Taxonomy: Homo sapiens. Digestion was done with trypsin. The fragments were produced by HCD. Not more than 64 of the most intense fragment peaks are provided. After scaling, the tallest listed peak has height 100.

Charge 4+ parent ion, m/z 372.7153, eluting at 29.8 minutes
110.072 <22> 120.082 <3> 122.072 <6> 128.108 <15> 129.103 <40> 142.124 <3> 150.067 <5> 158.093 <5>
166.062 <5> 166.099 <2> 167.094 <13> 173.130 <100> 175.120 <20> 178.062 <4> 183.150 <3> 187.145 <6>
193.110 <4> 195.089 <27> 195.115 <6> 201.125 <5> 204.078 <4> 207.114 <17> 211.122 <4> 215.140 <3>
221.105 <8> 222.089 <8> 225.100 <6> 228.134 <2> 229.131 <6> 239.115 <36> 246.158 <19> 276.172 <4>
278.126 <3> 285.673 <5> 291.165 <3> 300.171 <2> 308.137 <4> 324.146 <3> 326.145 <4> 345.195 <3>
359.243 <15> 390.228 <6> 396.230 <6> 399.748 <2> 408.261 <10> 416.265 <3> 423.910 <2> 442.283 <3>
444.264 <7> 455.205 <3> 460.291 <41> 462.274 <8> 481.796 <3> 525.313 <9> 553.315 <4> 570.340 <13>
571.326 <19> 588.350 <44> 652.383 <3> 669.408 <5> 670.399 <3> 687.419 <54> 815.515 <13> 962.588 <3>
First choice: SITHSFKVQTLAR [99%]
Elemental formula: C66H110N20O19
Calculated mass: 1486.8256 Da
Error: +4.3 ppm
Share of listed intensity explained: 71%
Neutral mass: 1486.832 Da
Matched peaks: 175.120 -> y1, 246.158 -> y2, 359.243 -> y3, 460.291 -> y4, 588.350 -> y5, 687.419 -> y6, 815.515 -> y7, 408.261 -> y7²⁺, 962.588 -> y8, 481.796 -> y8²⁺, 525.313 -> y9²⁺, 396.230 -> y10³⁺, 201.125 -> b2, 158.093 -> y1-NH3, 229.131 -> y2-NH3, 442.283 -> y4-H2O, 570.340 -> y5-H2O, 571.326 -> y5-NH3, 285.673 -> y5-H2O²⁺, 669.408 -> y6-H2O, 670.399 -> y6-NH3, 399.748 -> y7-NH3²⁺, 173.130 -> a2, 187.145 -> IT-CO internal, 211.122 -> TH-CO internal, 215.140 -> IT internal, 221.105 -> TH-H2O internal, 225.100 -> HS internal, 228.134 -> VQ internal, 239.115 -> TH internal, 276.172 -> FK internal, 462.274 -> SFKV internal, 110.072 -> imm. H, 120.082 -> imm. F